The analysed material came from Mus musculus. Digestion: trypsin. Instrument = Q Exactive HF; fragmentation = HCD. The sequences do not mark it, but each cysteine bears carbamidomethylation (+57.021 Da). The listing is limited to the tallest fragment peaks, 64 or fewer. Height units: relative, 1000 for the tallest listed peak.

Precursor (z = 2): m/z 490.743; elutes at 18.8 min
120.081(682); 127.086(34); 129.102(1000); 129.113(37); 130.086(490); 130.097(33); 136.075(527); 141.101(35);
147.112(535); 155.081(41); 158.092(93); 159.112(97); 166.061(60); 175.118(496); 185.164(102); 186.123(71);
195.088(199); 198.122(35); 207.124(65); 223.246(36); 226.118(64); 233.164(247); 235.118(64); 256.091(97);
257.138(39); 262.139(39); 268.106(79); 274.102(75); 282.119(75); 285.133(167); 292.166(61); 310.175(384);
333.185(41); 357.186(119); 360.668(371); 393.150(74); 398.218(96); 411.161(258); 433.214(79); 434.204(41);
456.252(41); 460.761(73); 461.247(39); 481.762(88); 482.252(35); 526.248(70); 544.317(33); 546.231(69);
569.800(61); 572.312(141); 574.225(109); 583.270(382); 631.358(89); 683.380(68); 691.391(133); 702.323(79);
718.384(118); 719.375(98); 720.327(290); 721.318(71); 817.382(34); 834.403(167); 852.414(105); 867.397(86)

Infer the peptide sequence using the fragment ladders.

A neutral mass of 979.471 Da follows from the precursor at m/z 490.743 with charge 2+.

Start at 19.018 (water plus a proton) and follow the y series from the C-terminus:
y1 147.112: +128.094 = K
y2 310.175: +163.063 = Y
y4 526.248: +216.073 = a gap that could be D + T, or E + S
y5 583.270: +57.022 = G
y6 720.327: +137.057 = H
y7 867.397: +147.070 = F
Delta (MH+ - last y): 113.08 = L/I

From these steps alone: LFHG[216.073 Da]YK. L = Leu or Ile.

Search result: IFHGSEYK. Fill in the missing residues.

- SE: calculated 216.075, observed 216.073
The whole peptide comes to 979.476 Da, against 979.471 measured.

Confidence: 99%
Ion assignments: 147.112 -> y1 | 310.175 -> y2 | 526.248 -> y4 | 583.270 -> y5 | 720.327 -> y6 | 360.668 -> y6(2+) | 867.397 -> y7 | 434.204 -> y7(2+) | 398.218 -> b3 | 129.102 -> y1-18 | 130.086 -> y1-17 | 292.166 -> y2-18 | 702.323 -> y6-18 | 233.164 -> a2 | 195.088 -> int HG | 256.091 -> int GSE-18 | 257.138 -> int FH-28 | 274.102 -> int GSE | 282.119 -> int HGS | 285.133 -> int FH | 411.161 -> int HGSE | 120.081 -> immonium F | 136.075 -> immonium Y